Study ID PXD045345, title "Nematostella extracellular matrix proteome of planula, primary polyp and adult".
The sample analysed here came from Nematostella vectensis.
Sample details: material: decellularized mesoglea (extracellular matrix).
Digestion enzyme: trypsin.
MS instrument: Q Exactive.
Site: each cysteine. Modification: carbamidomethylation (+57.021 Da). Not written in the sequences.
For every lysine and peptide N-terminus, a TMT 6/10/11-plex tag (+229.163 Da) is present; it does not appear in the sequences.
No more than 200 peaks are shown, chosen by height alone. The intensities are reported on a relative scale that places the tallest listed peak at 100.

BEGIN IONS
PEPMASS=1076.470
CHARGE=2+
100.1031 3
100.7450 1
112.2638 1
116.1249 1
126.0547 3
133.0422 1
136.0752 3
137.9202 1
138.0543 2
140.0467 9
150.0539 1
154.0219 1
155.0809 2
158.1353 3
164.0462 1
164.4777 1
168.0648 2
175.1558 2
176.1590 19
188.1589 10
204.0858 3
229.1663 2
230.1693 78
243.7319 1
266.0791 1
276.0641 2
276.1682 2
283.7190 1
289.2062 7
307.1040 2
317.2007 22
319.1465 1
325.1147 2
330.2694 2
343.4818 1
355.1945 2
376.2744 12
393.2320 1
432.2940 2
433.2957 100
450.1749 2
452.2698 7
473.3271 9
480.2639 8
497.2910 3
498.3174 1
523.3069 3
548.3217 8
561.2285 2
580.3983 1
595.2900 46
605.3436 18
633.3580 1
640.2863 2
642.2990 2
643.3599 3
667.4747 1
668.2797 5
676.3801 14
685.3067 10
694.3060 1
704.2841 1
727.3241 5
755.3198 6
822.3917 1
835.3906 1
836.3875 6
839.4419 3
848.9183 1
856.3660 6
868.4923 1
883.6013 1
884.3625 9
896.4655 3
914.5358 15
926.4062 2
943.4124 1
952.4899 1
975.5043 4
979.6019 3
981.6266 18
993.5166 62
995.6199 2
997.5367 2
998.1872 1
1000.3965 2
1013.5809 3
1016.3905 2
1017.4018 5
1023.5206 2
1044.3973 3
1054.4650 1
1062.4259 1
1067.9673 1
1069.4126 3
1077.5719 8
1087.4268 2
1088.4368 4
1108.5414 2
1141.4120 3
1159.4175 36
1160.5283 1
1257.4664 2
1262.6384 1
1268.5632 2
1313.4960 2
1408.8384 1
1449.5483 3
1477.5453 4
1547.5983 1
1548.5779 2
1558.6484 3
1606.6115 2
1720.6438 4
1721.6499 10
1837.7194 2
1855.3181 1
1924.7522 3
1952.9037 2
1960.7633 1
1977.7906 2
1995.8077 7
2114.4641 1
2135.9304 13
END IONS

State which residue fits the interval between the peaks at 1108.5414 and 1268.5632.
The spacing of 160.0218 matches cysteine (C) with carbamidomethylation, whose residue mass is 160.0306.

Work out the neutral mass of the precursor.
2150.925 Da, calculated as (m/z − 1.00728) × 2.

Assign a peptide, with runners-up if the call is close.
SYDCECDPGYAGDGK
ID confidence: confident, 99%

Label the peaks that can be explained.
433.2957 (y2), 230.1693 (tag ion), 993.5166 (y8), 595.2900 (b3), 1159.4175 (b7), 317.2007 (b1), 605.3436 (y4), 676.3801 (y5), 376.2744 (y1), 884.3625 (b5), 548.3217 (y3), 480.2639 (b2), 452.2698 (a2), 289.2062 (a1), 755.3198 (b4), 856.3660 (a5), 727.3241 (a4), 975.5043 (y8-18), 1141.4120 (b7-18), 1044.3973 (b6), 896.4655 (y7), 136.0752 (immonium Y), 839.4419 (y6), 561.2285 (internal PGYAGD), 1313.4960 (b9), 155.0809 (internal PG), 1268.5632 (y10), 1108.5414 (y9), 276.0641 (internal DC), 1547.5983 (b11), 133.0422 (immonium C(cam))

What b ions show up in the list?
b1, b2, b3, b4, b5, b6, b7, b9 and b11.